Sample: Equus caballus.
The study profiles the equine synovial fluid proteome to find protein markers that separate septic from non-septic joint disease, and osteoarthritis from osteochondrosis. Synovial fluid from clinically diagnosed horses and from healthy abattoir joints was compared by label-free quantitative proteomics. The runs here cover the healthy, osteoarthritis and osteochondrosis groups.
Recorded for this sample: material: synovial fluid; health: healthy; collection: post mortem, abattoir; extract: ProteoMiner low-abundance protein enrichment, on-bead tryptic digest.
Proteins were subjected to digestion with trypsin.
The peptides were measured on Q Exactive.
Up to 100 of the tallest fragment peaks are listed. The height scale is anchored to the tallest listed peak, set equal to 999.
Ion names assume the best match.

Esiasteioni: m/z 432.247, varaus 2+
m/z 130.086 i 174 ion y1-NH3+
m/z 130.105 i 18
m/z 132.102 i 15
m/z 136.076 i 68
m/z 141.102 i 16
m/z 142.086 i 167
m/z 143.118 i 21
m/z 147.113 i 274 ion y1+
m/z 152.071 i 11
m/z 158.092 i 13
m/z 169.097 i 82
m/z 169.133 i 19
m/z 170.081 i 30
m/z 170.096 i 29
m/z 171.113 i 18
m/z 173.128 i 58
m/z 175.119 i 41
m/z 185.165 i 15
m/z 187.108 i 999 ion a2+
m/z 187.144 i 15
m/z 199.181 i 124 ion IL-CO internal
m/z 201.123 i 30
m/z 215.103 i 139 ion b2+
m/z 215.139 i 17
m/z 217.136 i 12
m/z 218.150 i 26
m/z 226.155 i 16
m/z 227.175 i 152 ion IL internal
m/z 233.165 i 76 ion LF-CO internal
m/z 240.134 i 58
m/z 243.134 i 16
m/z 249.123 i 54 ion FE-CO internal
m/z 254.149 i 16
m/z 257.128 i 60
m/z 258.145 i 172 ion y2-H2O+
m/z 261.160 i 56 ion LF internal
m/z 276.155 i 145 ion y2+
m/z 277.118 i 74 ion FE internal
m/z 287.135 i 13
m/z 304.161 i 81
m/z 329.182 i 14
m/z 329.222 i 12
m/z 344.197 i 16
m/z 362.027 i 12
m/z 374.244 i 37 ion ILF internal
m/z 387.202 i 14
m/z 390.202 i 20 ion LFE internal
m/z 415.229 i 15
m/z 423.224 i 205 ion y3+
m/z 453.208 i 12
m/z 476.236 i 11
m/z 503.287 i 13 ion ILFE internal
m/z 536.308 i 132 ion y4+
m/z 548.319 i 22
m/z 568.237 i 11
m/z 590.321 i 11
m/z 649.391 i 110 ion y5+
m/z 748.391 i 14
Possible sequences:
1. DVILFEK: 0.99
PTMs: none | Chemical formula: C41H66N8O12 | Calculated mass: 862.4800 Da | Intensity explained: 72% | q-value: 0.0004 | From protein: Plasminogen (PLG, A0A9L0SQ87) | Location: 157-163 | Neutral mass: 862.479 Da | Residues whose order the peaks leave open: D1-V2